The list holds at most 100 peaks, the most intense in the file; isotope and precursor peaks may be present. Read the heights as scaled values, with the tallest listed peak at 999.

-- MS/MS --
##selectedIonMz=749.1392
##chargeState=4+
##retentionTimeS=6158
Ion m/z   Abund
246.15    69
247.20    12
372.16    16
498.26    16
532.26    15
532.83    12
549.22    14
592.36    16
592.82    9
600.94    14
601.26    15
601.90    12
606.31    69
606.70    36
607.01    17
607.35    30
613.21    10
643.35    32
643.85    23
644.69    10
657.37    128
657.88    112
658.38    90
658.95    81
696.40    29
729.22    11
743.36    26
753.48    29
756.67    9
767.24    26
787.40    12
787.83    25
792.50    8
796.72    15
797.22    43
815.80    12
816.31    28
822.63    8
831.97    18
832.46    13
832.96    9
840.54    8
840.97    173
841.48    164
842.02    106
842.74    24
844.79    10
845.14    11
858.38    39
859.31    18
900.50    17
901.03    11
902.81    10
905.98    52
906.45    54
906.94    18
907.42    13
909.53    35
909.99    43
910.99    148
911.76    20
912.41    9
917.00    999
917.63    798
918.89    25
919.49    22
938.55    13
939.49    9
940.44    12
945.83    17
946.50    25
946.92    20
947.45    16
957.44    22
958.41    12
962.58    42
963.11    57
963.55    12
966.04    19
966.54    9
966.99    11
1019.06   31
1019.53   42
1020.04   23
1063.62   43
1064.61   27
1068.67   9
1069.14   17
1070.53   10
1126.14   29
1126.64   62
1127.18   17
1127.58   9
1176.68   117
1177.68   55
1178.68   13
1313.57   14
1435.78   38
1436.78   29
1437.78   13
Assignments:
  246.15 y2
  606.31 y6
  743.36 y7
  858.38 y8
  957.44 y9
  840.97 y16 2+
  909.53 y17 2+
  696.40 b3
  753.48 b4
  1063.62 b6
  1176.68 b7
  905.98 b13 2+
  962.58 b14 2+
  1019.06 b15 2+
  1126.14 b17 2+
  917.00 b22 3+
  910.99 b22-H2O 3+
  859.31 y8 isotope
  958.41 y9 isotope
  1064.61 b6 isotope
  1177.68 b7 isotope
Peptide: (+304.21)-YVEGYFLHPTGLELLVDHGSTDAR
How sure: near certain
Close rivals: nothing close
Modified residues: a TMTpro tag on the N-terminus
Chemical formula: C130[13C]7H206N32[15N]2O41
Backbone bonds with an ion: 12 of 23
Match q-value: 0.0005
Order not fixed by the main ion series: Y1-E3, Y5-F6, P9-E13, G19-D22, A23-R24

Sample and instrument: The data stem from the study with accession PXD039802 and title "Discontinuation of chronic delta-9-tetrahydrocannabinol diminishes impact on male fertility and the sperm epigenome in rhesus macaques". The sample material stems from Macaca mulatta. Seminal fluid proteins digested on S-Trap micro with trypsin, labelled with TMTpro 18-plex in two plexes with pooled references; 2D reversed-phase fractionation (20 fractions), 140-min LC, Orbitrap Fusion SPS-MS3. The sample: run type: fraction series; material: seminal fluid; mixed conditions: pre-THC, moderate THC, heavy THC and post-discontinuation samples plus pooled reference. Protein digestion was performed with trypsin. The measurements were made on Orbitrap Fusion. Expect fragment mass errors of up to 0.5 m/z.